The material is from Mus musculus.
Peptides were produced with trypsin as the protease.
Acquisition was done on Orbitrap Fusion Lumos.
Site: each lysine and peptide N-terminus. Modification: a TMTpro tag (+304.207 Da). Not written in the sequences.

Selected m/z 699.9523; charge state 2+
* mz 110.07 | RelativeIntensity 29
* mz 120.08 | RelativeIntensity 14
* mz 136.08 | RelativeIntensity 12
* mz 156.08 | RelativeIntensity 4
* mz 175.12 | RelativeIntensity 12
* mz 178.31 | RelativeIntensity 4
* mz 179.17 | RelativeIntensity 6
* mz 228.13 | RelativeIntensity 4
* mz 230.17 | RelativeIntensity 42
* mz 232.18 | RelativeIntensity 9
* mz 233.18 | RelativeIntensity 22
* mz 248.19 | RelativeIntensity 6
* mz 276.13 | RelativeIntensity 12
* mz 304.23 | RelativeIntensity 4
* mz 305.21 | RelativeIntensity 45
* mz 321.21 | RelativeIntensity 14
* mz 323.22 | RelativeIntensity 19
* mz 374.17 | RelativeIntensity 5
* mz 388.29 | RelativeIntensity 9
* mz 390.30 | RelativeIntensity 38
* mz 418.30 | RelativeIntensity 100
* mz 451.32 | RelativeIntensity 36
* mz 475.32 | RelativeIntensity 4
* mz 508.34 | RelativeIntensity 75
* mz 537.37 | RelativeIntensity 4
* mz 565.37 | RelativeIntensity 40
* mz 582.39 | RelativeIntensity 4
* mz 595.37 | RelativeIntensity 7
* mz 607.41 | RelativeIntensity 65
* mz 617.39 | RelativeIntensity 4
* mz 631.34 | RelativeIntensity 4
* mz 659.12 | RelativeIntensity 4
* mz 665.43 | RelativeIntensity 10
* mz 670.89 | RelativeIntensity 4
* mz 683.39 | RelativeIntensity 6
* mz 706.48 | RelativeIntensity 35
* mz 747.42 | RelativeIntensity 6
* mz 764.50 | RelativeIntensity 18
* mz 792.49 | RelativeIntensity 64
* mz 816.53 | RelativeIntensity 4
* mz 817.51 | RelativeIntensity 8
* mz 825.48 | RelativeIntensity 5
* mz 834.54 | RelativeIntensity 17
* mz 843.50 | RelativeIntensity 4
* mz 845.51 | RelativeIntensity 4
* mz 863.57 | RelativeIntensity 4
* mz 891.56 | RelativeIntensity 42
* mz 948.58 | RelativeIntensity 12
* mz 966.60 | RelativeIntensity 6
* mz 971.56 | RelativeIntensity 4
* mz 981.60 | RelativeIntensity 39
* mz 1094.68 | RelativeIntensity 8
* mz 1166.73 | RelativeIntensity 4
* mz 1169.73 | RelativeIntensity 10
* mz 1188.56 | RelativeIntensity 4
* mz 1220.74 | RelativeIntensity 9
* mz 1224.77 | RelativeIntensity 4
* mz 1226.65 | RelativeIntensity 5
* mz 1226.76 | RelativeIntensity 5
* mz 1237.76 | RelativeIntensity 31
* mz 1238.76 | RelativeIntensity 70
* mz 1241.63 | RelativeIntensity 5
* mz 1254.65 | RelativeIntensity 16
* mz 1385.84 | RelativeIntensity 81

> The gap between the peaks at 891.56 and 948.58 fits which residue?
Here the gap is 57.02, a match for glycine (G) with its residue mass of 57.02.

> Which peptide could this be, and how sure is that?
LFQVVGK (prob. 0.99)

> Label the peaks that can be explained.
451.32: y1, 508.34: y2, 607.41: y3, 706.48: y4, 834.54: y5, 981.60: y6, 418.30: b1, 565.37: b2, 792.49: b4, 891.56: b5, 948.58: b6, 817.51: y5-NH3, 390.30: a1, 537.37: a2, 665.43: a3, 764.50: a4, 863.57: a5, 228.13: int. QV, 276.13: int. FQ, 120.08: imm F, 305.21: intact tag

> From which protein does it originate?
Endosomal/lysosomal proton channel TMEM175 (Tmem175, Q9CXY1), residues 95 to 101.